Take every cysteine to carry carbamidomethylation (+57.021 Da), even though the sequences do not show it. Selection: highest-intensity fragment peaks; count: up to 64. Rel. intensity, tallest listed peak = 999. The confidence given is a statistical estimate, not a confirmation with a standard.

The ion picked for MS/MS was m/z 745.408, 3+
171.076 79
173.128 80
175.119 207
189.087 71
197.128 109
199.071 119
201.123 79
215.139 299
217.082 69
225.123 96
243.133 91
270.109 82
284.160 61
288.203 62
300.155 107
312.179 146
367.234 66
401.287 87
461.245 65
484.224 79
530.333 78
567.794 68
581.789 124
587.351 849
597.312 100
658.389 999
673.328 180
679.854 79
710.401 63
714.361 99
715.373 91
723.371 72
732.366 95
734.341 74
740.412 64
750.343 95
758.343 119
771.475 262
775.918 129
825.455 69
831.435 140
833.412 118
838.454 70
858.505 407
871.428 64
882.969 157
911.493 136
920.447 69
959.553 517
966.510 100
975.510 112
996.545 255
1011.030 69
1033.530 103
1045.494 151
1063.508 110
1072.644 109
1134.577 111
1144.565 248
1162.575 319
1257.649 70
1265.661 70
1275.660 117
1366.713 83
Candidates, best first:
* ELGLGPTHEEVITSLAGELLR - confident, 99%
Molecular formula: C98H164N26O33
Theoretical neutral mass: 2233.1954 Da
Intensity explained: 68%
Cleavages seen: 14 of 20
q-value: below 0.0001
Measured neutral mass: 2233.202 Da
Residues whose order the peaks leave open: E1-L2, G5-E10
Peak annotations:
  175.12 y_1
  288.20 y_2
  401.29 y_3
  530.33 y_4
  587.35 y_5
  658.39 y_6
  771.48 y_7
  858.51 y_8
  959.55 y_9
  1072.64 y_10
  911.49 y_17^2+
  996.55 y_19^2+
  243.13 b_2
  300.16 b_3
  1063.51 b_10
  1162.58 b_11
  581.79 b_11^2+
  1275.66 b_12
  732.37 b_14^2+
  825.46 y_15-18^2+
  225.12 b_2-18
  1045.49 b_10-18
  1144.57 b_11-18
  1257.65 b_12-18
  679.85 b_13-18^2+
  723.37 b_14-18^2+
  215.14 a_2
  1134.58 a_11
  171.08 internal TS-18
  173.13 internal SL-28
  189.09 internal TS
  201.12 internal SL

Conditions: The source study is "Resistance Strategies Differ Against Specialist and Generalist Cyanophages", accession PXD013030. Recorded for this sample: organism: Synechococcus; treatment: cyanophage infection. Enzyme used for proteolysis: trypsin. Instrument: Q Exactive (fragmentation by HCD).